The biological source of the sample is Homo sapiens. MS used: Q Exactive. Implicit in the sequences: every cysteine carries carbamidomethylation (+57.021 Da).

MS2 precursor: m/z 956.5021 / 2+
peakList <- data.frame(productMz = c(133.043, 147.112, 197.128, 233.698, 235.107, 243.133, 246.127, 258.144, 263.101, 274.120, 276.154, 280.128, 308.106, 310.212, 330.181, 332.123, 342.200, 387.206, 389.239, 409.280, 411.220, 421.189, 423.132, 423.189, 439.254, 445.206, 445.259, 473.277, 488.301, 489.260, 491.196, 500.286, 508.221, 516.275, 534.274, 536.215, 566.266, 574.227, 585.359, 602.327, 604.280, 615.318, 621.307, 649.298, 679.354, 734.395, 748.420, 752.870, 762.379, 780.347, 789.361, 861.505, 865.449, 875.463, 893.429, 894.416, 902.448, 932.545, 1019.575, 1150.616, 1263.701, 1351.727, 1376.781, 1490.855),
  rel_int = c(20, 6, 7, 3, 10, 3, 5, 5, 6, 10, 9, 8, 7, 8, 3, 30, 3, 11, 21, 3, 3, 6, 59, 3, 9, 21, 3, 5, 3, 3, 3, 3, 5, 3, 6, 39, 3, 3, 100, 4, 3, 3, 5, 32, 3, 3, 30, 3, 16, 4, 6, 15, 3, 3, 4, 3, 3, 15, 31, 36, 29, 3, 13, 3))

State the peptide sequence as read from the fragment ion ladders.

Precursor m/z = 956.5021, charge = 2+, neutral mass = 1910.990 Da.

y series, C-terminal residue first, counted from water plus a proton (19.018):
y1 147.112: +128.094 = K
y2 276.154: +129.042 = E
y3 389.239: +113.085 = L/I
y4 488.301: +99.062 = V
y5 585.359: +97.058 = P
y6 748.420: +163.061 = Y
y7 861.505: +113.085 = L/I
y8 932.545: +71.040 = A
y9 1019.575: +87.030 = S
y10 1150.616: +131.041 = M
y11 1263.701: +113.085 = L/I
y12 1376.781: +113.080 = L/I
From the last y ion to the intact peptide (MH+): 535.22 = a gap (residues unknown)

We read the b series from the N-terminus, starting from a proton (1.007):
b2 263.101: +262.094 = maybe D + F, or M + M; order not shown
b3 423.132: +160.031 = C(+57.02)
b4 536.215: +113.083 = L/I
b5 649.298: +113.083 = L/I
b6 762.379: +113.081 = L/I
b7 893.429: +131.050 = M

These singly charged ions give only part of the sequence: <262.094>CLLLMSALYPVLEK. Read L as L or I.

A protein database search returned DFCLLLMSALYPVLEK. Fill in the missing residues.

The gap of 262.094 is DF, calculated 262.095.
Total: 1910.989 Da calculated, 1910.990 Da from the precursor.

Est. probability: 0.99
Fragment annotation:
147.112,y1
276.154,y2
389.239,y3
488.301,y4
585.359,y5
748.420,y6
861.505,y7
932.545,y8
1019.575,y9
1150.616,y10
1263.701,y11
1376.781,y12
263.101,b2
423.132,b3
536.215,b4
649.298,b5
762.379,b6
893.429,b7
258.144,y2-H2O
235.107,a2
508.221,a4
621.307,a5
734.395,a6
197.128,internal-PV
243.133,internal-LE
246.127,internal-CL-CO
274.120,internal-CL
308.106,internal-FC
310.212,internal-PVL
342.200,internal-VLE
387.206,internal-CLL
421.189,internal-FCL
439.254,internal-PVLE
473.277,internal-LYPV
500.286,internal-CLLL
534.274,internal-FCLL
133.043,imm C(cam)